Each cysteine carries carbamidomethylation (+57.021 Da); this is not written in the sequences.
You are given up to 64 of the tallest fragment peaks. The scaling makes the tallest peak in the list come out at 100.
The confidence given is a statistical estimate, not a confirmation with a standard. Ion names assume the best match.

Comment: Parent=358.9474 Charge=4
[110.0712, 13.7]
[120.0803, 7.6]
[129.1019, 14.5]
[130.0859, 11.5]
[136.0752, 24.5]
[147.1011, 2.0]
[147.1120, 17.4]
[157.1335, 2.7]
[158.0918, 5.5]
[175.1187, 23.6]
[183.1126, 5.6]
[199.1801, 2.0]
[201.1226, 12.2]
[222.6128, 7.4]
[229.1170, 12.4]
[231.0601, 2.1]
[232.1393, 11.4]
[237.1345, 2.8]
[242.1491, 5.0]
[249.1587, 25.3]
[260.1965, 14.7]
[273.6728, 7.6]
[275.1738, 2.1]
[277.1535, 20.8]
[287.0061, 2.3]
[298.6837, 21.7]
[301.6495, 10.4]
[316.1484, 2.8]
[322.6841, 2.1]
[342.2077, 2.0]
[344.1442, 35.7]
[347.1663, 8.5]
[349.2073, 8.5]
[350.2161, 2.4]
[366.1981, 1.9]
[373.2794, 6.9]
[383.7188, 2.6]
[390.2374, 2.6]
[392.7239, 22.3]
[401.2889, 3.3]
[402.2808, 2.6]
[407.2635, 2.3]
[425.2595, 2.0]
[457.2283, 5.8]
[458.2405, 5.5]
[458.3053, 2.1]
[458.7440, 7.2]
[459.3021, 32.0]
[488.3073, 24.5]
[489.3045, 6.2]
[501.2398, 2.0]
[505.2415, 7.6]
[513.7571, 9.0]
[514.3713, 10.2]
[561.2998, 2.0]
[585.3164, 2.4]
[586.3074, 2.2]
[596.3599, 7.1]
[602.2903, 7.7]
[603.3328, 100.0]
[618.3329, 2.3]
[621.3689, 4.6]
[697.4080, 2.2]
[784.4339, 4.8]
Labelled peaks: 175.1187 y1; 402.2808 y3; 459.3021 y4; 596.3599 y5; 298.6837 y5^2+; 697.4080 y6; 349.2073 y6^2+; 784.4339 y7; 392.7239 y7^2+; 458.2405 y8^2+; 277.1535 b2; 390.2374 b3; 158.0918 y1-NH3; 383.7188 y7-H2O^2+; 513.7571 y9-NH3^2+; 249.1587 a2; 110.0712 imm(H); 136.0752 imm(Y)
Candidate sequences:
- LYLQMSTHGKVR [very high, 99%]
Formula: C63H105N19O17S
Monoisotopic mass: 1431.7657 Da
Cleavages seen: 9 of 11
From protein: Cartilage acidic protein 1 (CRTAC1, Q9NQ79)
Position in protein: 319-330
Stretches of unproven order: L1-Y2, K10-V11

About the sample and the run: The sample originates from Homo sapiens. Digest: trypsin. Peptides were fragmented with HCD.